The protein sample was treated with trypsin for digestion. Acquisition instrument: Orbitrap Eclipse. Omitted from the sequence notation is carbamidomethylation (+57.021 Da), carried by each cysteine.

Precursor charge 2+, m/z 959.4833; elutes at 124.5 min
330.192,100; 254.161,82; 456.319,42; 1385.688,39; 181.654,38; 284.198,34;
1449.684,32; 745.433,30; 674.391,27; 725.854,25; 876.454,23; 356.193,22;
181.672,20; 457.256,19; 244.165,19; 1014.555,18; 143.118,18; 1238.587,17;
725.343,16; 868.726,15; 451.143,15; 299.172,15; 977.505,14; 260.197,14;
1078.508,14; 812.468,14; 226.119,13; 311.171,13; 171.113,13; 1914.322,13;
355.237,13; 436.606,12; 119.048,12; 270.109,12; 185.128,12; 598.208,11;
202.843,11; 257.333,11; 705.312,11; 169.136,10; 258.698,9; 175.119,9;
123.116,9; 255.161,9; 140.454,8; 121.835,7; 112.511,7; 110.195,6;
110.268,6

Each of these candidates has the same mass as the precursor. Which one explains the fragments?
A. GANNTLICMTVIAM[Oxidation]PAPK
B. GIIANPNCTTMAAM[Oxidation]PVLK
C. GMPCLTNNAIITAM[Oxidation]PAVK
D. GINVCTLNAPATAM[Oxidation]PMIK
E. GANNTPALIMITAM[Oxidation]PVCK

The peptide is GIIANPNCTTMAAM[Oxidation]PVLK (B). Count the b and y ions that match: 1 for A, 12 for B, 0 for C, 2 for D and 0 for E.

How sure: 0.99
Labelled peaks: 143.12: a2, 171.11: b2, 260.20: y2, 284.20: b3, 299.17: int IAN, 355.24: b4, 456.32: y4, 674.39: y6, 725.34: y13 2+, 745.43: y7, 812.47: y8-CH4SO, 876.45: y8, 977.51: y9, 1238.59: y11, 1385.69: y13-CH4SO, 1449.68: y13